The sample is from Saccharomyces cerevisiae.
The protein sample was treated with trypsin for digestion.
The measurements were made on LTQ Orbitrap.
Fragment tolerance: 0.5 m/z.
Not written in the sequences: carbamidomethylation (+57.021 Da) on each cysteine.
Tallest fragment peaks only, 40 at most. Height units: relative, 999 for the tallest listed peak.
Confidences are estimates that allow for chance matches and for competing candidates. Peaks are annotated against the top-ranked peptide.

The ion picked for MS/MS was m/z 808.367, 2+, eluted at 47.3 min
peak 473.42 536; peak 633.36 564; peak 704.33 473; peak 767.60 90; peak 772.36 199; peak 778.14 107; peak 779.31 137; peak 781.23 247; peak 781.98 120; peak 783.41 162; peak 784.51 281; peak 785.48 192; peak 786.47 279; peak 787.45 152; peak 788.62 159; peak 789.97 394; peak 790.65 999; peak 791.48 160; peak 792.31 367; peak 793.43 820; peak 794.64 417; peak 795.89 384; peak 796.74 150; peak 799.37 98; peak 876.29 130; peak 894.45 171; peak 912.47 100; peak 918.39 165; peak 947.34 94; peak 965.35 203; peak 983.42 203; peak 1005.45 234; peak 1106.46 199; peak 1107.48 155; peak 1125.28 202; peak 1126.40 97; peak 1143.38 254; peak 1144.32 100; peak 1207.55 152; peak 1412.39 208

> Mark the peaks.
y6 = 633.36, y5 = 473.42, y7 = 704.33, b11 = 1143.38, y10 = 1005.45, b10-H2O = 965.35, b10 = 983.42, y11 = 1106.46, b9-H2O = 894.45, y9 = 918.39, y11 isotope = 1107.48, y12 = 1207.55, b11 isotope = 1144.32, b9 = 912.47, parent-H2O 2+ = 799.37

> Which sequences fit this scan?
SYSATTSDVACPATGK - confident

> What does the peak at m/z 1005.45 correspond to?
It is y10 at m/z 1005.45: the last 10 residues (SDVACPATGK), charge 1+.